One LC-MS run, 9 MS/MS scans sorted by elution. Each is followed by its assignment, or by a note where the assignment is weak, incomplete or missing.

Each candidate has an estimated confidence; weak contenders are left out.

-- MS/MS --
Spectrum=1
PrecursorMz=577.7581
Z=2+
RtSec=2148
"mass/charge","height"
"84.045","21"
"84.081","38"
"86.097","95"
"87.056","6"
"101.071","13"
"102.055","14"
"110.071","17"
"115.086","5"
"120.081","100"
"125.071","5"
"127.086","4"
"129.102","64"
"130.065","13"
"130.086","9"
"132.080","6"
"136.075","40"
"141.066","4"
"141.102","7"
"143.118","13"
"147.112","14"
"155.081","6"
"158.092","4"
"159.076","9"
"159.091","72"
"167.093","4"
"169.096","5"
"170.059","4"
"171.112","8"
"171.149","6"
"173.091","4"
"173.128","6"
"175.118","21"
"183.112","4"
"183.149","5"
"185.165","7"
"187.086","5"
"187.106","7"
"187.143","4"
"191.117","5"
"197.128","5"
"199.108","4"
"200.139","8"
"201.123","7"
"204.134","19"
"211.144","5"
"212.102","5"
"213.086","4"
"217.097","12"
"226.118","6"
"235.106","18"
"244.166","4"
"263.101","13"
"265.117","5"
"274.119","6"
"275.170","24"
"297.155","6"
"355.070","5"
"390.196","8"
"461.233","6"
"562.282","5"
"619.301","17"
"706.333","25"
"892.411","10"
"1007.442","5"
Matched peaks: 147.112: y1 +K | 390.196: y3 +D(+57.02)A | 461.233: y4 +A | 562.282: y5 +T | 619.301: y6 +G | 706.333: y7 +S | 892.411: y8 +W | 1007.442: y9 +D | 263.101: b2 +FD | 129.102: y1-H2O | 130.086: y1-NH3 | 200.139: y2-H2O | 201.123: y2-NH3 | 235.106: a2 | 84.081: K-NH3 immonium | 120.081: F immonium | 159.091: W immonium
Top hit: FDWSGTAD(+57.02)AK (fair)

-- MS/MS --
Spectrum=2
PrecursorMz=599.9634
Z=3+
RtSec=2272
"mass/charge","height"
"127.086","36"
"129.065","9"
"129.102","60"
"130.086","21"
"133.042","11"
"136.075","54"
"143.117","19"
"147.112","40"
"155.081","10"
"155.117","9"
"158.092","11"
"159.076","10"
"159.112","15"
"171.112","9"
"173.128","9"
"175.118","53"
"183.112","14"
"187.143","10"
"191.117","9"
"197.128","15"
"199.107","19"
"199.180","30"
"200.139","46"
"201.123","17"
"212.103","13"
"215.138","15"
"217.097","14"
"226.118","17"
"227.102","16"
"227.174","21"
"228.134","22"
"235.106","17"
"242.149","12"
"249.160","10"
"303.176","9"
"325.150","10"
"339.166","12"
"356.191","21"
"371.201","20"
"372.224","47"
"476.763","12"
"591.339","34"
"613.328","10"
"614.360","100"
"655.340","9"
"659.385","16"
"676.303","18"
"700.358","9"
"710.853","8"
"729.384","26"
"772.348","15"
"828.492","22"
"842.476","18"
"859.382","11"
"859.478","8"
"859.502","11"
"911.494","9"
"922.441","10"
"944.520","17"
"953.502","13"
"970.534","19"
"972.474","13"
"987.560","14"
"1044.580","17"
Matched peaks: 147.112: y1 +K | 159.112: y3++ +AV | 944.520: y11 | 655.340: y14++ +IN(+0.98)H | 129.102: y1-H2O | 130.086: y1-NH3 | 614.360: y7-NH3 | 710.853: y15-H2O++ | 235.106: a2
Top hit: FDPEIN(+0.98)HGANAGLSGAVK (speculative)

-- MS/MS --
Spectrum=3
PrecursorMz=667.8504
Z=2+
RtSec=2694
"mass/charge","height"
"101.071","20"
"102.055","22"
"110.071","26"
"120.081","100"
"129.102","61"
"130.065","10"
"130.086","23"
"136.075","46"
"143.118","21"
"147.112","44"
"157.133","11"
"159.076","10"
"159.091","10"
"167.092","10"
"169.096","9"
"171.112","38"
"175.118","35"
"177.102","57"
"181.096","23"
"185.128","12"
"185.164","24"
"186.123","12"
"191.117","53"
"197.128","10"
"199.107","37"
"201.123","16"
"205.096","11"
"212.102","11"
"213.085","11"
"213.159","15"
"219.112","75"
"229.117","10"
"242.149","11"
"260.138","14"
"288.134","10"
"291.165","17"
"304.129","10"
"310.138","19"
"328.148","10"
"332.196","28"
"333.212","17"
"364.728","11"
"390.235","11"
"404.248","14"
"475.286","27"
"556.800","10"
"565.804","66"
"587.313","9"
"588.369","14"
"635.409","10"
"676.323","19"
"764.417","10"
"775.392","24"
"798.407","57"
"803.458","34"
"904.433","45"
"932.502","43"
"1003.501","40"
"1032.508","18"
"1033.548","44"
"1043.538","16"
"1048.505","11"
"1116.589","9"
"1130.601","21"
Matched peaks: 147.112: y1 +K | 291.165: y3 +GS | 390.235: y4 +V | 676.323: y6 +D(+57.02)N | 775.392: y7 +V | 904.433: y8 +E | 1003.501: y9 +V | 1116.589: y10 +I | 219.112: b2 +AF | 332.196: b3 +I | 129.102: y1-H2O | 130.086: y1-NH3 | 191.117: a2 | 102.055: E immonium | 120.081: F immonium
Top hit: AFIVEVD(+57.02)NVGSK (fair)

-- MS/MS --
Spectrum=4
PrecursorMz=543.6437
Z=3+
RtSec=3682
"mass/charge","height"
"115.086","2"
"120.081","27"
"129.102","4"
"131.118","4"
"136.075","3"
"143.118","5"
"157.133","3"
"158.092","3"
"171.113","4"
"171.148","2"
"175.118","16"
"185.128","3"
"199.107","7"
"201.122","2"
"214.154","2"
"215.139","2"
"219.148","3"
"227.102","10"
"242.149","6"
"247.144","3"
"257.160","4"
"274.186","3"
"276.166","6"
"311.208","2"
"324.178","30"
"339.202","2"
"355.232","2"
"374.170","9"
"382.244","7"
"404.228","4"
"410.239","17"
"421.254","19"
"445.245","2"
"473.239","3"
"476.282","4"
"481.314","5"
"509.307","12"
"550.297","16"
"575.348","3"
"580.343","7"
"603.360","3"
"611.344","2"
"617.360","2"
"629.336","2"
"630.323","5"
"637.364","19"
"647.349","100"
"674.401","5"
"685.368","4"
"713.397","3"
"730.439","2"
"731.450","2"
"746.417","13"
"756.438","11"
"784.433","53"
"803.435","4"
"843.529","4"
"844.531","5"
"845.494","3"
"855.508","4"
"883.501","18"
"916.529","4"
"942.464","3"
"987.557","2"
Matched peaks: 175.118: y1 +R | 274.186: y2 +V | 421.254: y3 +F | 550.297: y4 +E | 647.349: y5 +P | 324.178: y5++ | 746.417: y6 +V | 685.368: b8 | 784.433: b9 +V | 883.501: b10 +V | 158.092: y1-NH3 | 257.160: y2-NH3 | 404.228: y3-NH3 | 629.336: y5-H2O | 630.323: y5-NH3 | 115.086: a2 | 756.438: a9 | 855.508: a10 | 143.118: internal AV-CO | 157.133: internal LA-CO | 171.113: internal AV | 185.128: internal LA | 199.107: internal PE-CO | 219.148: internal FV-CO | 227.102: internal PE | 242.149: internal AVA | 247.144: internal FV | 355.232: internal LAVA | 374.170: internal PEF | 473.239: internal VPEF | 120.081: F immonium
Top hit: AAMLAVAGVVVPEFVR (fair)

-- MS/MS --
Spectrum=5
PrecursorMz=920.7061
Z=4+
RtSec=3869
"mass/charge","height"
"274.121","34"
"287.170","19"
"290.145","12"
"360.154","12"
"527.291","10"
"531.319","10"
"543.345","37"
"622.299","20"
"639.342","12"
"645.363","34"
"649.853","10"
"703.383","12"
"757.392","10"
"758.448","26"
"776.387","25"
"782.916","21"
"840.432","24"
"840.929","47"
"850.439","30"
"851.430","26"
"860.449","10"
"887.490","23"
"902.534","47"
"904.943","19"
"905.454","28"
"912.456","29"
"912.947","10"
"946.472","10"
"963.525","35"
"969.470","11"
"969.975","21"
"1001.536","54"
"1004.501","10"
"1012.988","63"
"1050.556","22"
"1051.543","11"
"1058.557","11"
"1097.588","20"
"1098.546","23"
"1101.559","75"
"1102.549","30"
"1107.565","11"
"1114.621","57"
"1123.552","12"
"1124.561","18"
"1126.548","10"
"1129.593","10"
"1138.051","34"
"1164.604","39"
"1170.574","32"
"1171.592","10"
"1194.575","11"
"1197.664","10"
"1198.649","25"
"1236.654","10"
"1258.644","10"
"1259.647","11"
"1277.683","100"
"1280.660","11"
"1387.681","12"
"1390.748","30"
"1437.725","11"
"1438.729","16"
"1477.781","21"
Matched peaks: 290.145: y2 +DR | 531.319: y4 +KI | 645.363: y5 +N | 758.448: y6 +I | 887.490: y7 +E | 1001.536: y8 +N | 1114.621: y9 +L | 1277.683: y10 +Y | 639.342: y10++ | 1390.748: y11 +I | 1477.781: y12 +S | 782.916: y13++ +S | 840.432: y14++ +D | 904.943: y15++ +E | 969.470: y16++ +E | 1126.548: y19++ +GTR | 274.121: b2 +C(+57.02)L | 1097.588: y9-NH3 | 1259.647: y10-H2O | 840.929: y14++ isotope | 969.975: y16++ isotope
Top hit: C(+57.02)LPPAMPGVTFLSGGTREEDSSIYLNEINKIDR (fair)

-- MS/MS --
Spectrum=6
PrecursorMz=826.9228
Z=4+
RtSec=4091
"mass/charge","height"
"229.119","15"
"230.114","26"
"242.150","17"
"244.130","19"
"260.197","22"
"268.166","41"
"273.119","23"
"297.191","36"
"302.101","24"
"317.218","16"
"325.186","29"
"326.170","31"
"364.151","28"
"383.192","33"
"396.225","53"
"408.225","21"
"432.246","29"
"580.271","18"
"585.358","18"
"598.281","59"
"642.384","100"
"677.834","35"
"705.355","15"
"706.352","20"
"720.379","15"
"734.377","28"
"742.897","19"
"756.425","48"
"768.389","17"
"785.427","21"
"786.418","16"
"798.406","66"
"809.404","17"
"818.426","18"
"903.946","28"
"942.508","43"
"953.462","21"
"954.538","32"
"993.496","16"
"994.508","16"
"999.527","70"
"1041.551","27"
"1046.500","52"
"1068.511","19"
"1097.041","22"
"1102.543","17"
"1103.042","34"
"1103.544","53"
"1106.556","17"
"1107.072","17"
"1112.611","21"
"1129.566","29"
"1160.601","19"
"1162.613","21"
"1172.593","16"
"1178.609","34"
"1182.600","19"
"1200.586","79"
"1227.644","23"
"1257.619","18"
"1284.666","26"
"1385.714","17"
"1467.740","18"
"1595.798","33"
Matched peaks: 260.197: y2 +IK | 432.246: y3 +D(+57.02) | 642.384: y5 +PL | 756.425: y6 +N | 942.508: y7 +W | 999.527: y8 +G | 1112.611: y9 +L | 1227.644: y10 +D | 1284.666: y11 +G | 1385.714: y12 +T | 302.101: b3 +DGE | 1200.586: b11 | 677.834: b13++ +PG | 1467.740: b14 +L | 734.377: b14++ | 1595.798: b15 +Q | 798.406: b15++ | 903.946: b18++ +PGG | 1097.041: b22++ | 1172.593: a11 | 229.119: internal DL | 242.150: internal LQ | 268.166: internal VAP | 325.186: internal NPL | 383.192: internal PLD(+57.02) | 396.225: internal PGLQ
Top hit: DGELKRDESVAPGLQPGGLTGDLGWNPLD(+57.02)IK (speculative); DGEIKRDESVAPGLQPGGLTGDLGWNPLD(+57.02)IK (speculative)

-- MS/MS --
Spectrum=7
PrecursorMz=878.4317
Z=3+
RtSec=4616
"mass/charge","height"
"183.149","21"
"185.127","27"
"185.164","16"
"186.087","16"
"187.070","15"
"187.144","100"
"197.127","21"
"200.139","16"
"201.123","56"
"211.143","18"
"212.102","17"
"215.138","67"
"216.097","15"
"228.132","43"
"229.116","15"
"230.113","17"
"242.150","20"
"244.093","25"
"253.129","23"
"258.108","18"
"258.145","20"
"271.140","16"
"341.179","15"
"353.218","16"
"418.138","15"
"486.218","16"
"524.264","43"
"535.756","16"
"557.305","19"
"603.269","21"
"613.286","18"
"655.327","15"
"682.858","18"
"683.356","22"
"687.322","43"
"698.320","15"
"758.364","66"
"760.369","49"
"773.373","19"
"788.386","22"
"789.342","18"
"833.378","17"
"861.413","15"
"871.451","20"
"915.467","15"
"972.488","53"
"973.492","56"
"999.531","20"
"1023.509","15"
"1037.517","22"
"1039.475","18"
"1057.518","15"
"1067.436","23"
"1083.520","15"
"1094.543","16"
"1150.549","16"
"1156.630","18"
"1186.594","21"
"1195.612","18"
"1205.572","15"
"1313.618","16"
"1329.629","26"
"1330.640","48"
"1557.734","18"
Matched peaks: 524.264: y4 | 687.322: y5 +Y | 758.364: y6 +A | 871.451: y7 +L | 972.488: y8 +T | 1329.629: y11 +NNE | 215.138: b2 +TI | 1083.520: y9-H2O | 197.127: b2-H2O | 187.144: a2 | 258.108: internal GEA | 258.145: internal SGL | 418.138: internal AC(+57.02)GE | 973.492: y8 isotope | 1330.640: y11 isotope
Top hit: TIAC(+57.02)GEAVESGLINNETLAYFMAR picked at isotope +3 (good)
Modifications: carbamidomethylation on C4; Share of listed intensity explained: 39%; Taxon: Phaeodactylum tricornutum

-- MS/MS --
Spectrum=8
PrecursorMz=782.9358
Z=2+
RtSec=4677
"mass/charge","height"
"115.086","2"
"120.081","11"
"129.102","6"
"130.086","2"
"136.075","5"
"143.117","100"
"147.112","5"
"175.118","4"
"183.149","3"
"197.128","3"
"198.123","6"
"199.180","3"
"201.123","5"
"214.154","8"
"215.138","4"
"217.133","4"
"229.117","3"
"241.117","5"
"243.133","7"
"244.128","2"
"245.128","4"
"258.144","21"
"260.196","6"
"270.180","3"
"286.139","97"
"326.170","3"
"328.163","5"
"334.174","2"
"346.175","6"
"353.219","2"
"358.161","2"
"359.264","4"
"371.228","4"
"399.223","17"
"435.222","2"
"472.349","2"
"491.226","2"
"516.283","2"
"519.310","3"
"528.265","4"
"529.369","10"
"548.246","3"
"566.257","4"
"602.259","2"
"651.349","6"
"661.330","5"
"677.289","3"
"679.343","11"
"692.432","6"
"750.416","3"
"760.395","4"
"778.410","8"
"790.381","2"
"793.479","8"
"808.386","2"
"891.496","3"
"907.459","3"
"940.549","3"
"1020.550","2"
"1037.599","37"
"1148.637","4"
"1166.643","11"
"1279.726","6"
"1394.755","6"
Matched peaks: 147.112: y1 +K | 260.196: y2 +L | 359.264: y3 +V | 472.349: y4 +L | 529.369: y5 +G | 692.432: y6 +Y | 793.479: y7 +T | 940.549: y8 +F | 1037.599: y9 +P | 1166.643: y10 +E | 1279.726: y11 +I | 1394.755: y12 +D | 286.139: b2 +(+57.02)-LD | 399.223: b3 +I | 528.265: b4 +E | 129.102: y1-H2O | 130.086: y1-NH3 | 1148.637: y10-H2O | 143.117: a1 | 258.144: a2 | 371.228: a3 | 201.123: internal DI-CO | 215.138: internal IE-CO | 217.133: internal PF-CO | 229.117: internal DI | 243.133: internal IE | 245.128: internal PF | 270.180: internal GLV | 328.163: internal PFT-H2O | 334.174: internal YGL | 346.175: internal PFT | 358.161: internal DIE | 435.222: internal TYGL | 566.257: internal PFTYG | 679.343: internal PFTYGL | 120.081: F immonium | 136.075: Y immonium
Top hit: (+57.02)-LDIEPFTYGLVLK (good)
Modifications: carbamidomethylation on the N-terminus; Precursor mass error: +1.4 ppm; Share of listed intensity explained: 82%; Taxon: Phaeodactylum tricornutum

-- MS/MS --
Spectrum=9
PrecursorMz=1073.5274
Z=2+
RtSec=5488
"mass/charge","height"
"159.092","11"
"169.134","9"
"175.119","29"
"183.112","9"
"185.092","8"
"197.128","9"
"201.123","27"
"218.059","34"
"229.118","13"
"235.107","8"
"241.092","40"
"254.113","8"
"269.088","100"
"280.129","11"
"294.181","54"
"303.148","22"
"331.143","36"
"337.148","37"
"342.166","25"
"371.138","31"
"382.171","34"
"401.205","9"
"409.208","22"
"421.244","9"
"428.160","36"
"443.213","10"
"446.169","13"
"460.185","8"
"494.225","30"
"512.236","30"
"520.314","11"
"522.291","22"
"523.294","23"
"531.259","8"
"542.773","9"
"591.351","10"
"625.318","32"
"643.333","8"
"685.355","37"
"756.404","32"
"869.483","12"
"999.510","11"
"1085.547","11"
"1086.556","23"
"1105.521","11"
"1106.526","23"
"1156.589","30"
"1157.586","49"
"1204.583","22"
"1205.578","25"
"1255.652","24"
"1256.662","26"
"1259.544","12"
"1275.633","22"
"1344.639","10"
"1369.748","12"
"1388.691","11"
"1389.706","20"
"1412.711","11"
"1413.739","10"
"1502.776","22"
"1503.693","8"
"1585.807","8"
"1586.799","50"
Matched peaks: 294.181: y2 +FK | 409.208: y3 +D | 522.291: y4 +L | 685.355: y5 +Y | 869.483: y7 +LA | 1085.547: y9 +SE | 1156.589: y10 +A | 1255.652: y11 +V | 1585.807: y14 +GC(+57.02)L | 229.118: b2 +EV | 446.169: b4 +C(+57.02)G | 371.138: b3-H2O | 428.160: b4-H2O | 201.123: a2 | 331.143: internal C(+57.02)GI | 401.205: internal ASEL | 523.294: y4 isotope | 1086.556: y9 isotope | 1157.586: y10 isotope | 1256.662: y11 isotope | 1586.799: y14 isotope
Top hit: EVC(+57.02)GIGC(+57.02)LVASELAYLDFK picked at isotope +2 (firm)
Modifications: carbamidomethylation on C3 and carbamidomethylation on C7; Share of listed intensity explained: 40%; Taxon: Phaeodactylum tricornutum

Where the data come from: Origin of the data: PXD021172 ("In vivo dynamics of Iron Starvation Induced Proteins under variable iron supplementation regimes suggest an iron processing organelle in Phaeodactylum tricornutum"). The sample material stems from Phaeodactylum tricornutum. Sample details: material: cells. Peptides were generated by digestion with trypsin. Tandem mass spectra were obtained on Q Exactive Plus.